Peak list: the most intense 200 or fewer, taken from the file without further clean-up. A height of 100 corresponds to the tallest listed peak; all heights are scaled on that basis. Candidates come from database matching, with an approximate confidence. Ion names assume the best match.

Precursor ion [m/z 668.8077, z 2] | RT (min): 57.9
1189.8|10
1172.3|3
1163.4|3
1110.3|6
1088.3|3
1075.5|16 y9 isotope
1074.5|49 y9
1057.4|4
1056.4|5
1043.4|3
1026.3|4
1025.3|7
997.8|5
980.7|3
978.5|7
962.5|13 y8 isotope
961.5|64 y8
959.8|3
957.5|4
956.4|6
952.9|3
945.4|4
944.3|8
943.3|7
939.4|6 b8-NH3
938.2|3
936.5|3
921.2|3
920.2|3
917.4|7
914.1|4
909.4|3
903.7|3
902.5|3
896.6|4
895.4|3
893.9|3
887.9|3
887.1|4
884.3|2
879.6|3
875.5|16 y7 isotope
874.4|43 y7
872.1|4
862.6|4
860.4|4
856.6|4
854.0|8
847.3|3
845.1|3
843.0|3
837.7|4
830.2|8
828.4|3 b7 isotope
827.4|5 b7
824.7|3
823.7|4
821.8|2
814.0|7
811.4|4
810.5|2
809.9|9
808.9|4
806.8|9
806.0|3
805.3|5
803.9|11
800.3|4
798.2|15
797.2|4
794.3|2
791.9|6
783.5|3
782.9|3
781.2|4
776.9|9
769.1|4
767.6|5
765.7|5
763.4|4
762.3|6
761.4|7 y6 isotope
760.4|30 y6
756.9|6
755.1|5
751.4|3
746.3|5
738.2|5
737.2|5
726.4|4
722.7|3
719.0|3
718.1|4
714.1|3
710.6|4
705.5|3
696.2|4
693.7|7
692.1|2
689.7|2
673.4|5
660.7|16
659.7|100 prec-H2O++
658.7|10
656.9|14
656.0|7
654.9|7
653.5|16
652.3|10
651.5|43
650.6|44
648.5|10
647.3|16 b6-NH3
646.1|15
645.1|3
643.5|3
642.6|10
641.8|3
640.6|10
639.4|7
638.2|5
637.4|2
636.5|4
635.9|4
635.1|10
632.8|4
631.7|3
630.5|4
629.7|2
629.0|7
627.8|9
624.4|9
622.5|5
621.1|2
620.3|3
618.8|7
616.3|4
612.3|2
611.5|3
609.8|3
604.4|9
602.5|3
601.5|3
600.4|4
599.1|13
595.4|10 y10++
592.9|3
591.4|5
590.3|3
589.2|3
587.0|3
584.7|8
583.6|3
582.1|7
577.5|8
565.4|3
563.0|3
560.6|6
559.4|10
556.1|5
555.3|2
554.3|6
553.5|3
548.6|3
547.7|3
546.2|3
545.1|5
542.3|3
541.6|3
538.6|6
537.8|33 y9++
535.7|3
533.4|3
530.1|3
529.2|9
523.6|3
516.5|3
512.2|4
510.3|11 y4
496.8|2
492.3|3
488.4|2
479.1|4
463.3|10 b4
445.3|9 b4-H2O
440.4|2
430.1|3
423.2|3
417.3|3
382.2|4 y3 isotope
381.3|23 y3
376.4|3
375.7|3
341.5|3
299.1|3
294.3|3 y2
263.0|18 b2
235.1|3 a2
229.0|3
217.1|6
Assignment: FDLSNSYESFK (confidence 99%)
Modified residues: none | Formula: C61H85N13O21 | Backbone bonds with an ion: 8 of 10 | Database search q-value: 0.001 | Neutral mass: 1335.601 Da

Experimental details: Sample species: Magallana gigas. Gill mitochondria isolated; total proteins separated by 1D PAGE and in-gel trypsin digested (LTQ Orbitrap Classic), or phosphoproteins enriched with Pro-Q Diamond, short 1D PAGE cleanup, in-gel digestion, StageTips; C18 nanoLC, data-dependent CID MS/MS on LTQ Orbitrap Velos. Sample details: material: gill mitochondria. enzyme=trypsin. Frag. method: CID. Fragments were measured at unit resolution, so match them within 0.5 m/z.